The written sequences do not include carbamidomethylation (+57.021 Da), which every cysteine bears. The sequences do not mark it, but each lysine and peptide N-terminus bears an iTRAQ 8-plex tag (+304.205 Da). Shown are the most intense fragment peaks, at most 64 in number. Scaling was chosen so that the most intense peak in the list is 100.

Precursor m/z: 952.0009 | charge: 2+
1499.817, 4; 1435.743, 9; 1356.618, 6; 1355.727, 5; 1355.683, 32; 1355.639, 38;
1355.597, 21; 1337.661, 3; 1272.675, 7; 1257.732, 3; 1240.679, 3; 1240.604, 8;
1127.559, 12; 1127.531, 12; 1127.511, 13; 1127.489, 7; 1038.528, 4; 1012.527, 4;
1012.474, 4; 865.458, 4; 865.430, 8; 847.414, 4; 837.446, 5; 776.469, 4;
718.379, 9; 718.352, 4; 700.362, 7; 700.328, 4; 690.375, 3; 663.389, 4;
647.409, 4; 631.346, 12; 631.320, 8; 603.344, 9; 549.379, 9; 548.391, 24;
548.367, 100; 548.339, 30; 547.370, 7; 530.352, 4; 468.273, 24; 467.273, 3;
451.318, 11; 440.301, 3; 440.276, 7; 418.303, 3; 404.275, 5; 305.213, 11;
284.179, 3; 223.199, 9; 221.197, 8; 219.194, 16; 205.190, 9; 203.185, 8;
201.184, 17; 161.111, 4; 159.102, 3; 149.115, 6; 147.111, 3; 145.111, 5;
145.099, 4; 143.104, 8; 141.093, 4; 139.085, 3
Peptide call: YYSFFDLDPK
How sure: very high, 99%
Other contenders: none close
Formula: C78[13C]14H131N17[15N]2O24 | Calculated monoisotopic mass: 1902.0025 Da | Precursor error: -8.0 ppm | Share of listed intensity explained: 47% | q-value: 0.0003 | Species: Felis catus
Annotated peaks:
- tag ion, 305.21
- a1, 440.28
- y1, 451.32
- b1, 468.27
- y2, 548.37
- a2, 603.34
- b2, 631.35
- y3, 663.39
- a3, 690.38
- b3-H2O, 700.36
- b3, 718.38
- y4, 776.47
- a4, 837.45
- b4-H2O, 847.41
- b4, 865.43
- b5, 1012.53
- b6, 1127.53
- b7, 1240.60
- y8, 1272.68
- b8-H2O, 1337.66
- b8, 1355.64
- y9, 1435.74

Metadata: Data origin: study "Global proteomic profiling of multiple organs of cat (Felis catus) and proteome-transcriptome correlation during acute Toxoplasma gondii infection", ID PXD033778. This one is from Felis catus. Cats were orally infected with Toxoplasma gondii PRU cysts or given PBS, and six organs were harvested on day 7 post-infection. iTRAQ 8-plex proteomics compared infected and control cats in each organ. The sample: time: 7 days post-infection. Digestion of the proteins employed trypsin. Acquisition was done on TripleTOF 5600.